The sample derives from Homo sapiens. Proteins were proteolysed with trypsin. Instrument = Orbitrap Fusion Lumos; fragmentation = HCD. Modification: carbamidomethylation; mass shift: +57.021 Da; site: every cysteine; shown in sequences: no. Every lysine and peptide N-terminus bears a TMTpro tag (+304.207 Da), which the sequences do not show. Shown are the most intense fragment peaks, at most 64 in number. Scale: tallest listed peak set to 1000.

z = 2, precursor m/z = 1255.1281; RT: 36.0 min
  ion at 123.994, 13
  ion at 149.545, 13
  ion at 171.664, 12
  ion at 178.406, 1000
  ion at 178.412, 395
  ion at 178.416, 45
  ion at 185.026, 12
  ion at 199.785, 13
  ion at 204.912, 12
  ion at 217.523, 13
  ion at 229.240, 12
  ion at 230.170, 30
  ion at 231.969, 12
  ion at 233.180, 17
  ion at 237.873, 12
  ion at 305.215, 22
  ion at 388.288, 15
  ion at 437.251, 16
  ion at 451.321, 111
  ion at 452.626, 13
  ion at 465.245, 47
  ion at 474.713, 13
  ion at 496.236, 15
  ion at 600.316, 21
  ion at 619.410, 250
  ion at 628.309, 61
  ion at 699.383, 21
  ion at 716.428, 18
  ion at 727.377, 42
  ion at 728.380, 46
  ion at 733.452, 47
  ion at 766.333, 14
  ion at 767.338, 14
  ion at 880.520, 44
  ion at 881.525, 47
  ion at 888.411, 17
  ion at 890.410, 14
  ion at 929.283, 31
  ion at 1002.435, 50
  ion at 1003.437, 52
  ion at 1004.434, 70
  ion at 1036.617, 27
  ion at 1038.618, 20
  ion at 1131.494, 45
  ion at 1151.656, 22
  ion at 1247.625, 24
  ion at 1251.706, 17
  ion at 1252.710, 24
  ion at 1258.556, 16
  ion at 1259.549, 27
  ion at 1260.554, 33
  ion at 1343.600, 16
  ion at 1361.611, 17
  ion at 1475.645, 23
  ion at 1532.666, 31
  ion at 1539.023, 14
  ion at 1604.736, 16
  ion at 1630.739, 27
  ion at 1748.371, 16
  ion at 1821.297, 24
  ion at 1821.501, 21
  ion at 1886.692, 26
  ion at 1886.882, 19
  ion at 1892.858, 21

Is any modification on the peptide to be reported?
None to report.

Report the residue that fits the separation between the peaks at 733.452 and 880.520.
The two peaks differ by 147.068; this matches phenylalanine (F), residue mass 147.068.

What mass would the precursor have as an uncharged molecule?
Applying (m/z − 1.00728) × 2 yields 2508.242 Da.

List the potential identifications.
CYVCDQQTNGVFNPAK (near certain, 99%)

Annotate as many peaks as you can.
cleaved tag: 305.215
a1: 437.251
y1: 451.321
b1: 465.245
a2: 600.316
y3: 619.410
b2: 628.309
a3: 699.383
y4-NH3: 716.428
b3: 727.377
y4: 733.452
y5: 880.520
y5 M+1: 881.525
b5: 1002.435
b5 M+1: 1003.437
y7: 1036.617
y9: 1251.706
y9 M+1: 1252.710
b7: 1258.556